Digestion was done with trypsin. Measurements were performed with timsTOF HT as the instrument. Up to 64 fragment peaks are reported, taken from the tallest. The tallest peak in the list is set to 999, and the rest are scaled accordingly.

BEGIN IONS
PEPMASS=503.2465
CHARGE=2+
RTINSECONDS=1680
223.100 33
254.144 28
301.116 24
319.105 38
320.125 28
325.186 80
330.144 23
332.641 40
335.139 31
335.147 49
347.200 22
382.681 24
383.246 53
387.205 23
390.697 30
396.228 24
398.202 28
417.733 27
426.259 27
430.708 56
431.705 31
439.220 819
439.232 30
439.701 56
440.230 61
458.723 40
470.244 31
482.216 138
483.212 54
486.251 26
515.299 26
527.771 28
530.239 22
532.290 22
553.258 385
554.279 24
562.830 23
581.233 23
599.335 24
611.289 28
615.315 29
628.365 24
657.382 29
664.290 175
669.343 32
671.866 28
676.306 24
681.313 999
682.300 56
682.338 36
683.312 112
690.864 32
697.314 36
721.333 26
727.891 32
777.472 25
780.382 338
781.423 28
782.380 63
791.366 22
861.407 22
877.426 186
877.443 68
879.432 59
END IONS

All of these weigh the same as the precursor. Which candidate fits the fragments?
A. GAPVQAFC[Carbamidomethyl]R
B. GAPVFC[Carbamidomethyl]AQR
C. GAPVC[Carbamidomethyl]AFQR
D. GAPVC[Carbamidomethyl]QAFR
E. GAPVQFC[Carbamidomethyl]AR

The answer is GAPVQAFC[Carbamidomethyl]R, option A.

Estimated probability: 99%
Peak labels:
681.31 y5+
439.22 y7++
553.26 y4+
780.38 y6+
664.29 y5-NH3+
482.22 y3+
325.19 b4+
877.44 y7+
430.71 y7-NH3++
335.15 y2+
332.64 y5-NH3++
390.70 y6++